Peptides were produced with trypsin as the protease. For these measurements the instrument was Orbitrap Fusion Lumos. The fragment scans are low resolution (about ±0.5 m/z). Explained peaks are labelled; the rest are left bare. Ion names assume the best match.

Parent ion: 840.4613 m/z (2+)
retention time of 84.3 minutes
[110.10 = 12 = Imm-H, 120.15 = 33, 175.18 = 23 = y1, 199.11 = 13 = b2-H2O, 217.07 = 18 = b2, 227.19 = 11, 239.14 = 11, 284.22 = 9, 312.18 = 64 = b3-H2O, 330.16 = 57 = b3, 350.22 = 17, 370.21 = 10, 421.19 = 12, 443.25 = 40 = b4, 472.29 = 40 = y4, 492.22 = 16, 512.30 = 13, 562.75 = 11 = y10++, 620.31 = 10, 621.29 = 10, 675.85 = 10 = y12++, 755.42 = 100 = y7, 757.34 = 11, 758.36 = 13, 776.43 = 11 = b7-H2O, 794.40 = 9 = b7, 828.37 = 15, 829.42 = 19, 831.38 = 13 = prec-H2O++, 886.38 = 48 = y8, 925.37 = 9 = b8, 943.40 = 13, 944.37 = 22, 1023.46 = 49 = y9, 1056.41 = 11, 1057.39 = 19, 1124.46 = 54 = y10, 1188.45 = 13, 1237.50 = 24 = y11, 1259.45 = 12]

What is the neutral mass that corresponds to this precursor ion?
Take the m/z, subtract 1.00728, multiply what remains by 2, and you get 1678.908 Da.

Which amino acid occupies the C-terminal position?
R, that is, arginine.

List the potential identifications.
  DTLLLTHMPADLLAR (0.99)

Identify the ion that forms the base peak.
The peak at m/z 755.42 is y7: the last 7 residues (PADLLAR), charge 1+.